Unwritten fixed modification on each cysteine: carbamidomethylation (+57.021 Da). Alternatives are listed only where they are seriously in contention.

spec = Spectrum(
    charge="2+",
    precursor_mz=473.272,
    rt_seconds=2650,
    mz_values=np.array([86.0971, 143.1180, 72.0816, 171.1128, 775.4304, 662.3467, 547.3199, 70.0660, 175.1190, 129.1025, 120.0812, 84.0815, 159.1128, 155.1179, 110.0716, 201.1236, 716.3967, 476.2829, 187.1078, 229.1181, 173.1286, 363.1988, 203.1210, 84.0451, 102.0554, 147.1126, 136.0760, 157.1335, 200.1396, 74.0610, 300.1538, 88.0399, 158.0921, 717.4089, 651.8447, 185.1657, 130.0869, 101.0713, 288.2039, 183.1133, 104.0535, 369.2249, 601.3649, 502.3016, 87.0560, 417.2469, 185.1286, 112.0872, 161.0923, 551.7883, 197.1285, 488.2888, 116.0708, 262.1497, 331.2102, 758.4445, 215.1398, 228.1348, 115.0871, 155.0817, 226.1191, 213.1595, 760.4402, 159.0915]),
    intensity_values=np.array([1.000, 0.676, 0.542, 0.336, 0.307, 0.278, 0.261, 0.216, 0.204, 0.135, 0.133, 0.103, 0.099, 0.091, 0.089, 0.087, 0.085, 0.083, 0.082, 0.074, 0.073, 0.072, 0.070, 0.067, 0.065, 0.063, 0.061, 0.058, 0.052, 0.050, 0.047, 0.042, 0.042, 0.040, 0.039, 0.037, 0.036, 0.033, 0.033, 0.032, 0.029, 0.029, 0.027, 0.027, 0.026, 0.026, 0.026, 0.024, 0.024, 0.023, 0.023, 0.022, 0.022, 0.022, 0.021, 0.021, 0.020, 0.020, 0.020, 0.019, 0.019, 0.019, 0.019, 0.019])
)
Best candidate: AVLDALTSR
Posterior probability: 0.99
Calculated mass: 944.5291 Da
Matched intensity: 67%
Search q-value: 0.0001
Neutral mass: 944.529 Da
Identified fragments: [(175.1190, "y1"), (262.1497, "y2"), (363.1988, "y3"), (476.2829, "y4"), (547.3199, "y5"), (662.3467, "y6"), (775.4304, "y7"), (171.1128, "b2"), (158.0921, "y1-NH3"), (143.1180, "a2"), (157.1335, "internal-AL-CO"), (185.1286, "internal-AL"), (185.1657, "internal-VL-CO"), (197.1285, "internal-LT-H2O"), (201.1236, "internal-LD-CO"), (213.1595, "internal-VL"), (215.1398, "internal-LT"), (229.1181, "internal-LD"), (300.1538, "internal-LDA"), (72.0816, "immonium V"), (74.0610, "immonium T"), (86.0971, "immonium L/I"), (88.0399, "immonium D"), (112.0872, "immonium R-NH3")]

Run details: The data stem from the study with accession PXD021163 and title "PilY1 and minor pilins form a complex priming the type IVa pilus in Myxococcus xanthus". Sample: Myxococcus xanthus DK 1622. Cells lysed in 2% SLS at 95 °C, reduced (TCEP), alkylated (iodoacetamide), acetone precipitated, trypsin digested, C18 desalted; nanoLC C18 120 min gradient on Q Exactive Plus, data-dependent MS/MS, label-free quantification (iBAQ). Sample details: strain: DK1622 derivative. The sample was digested using trypsin.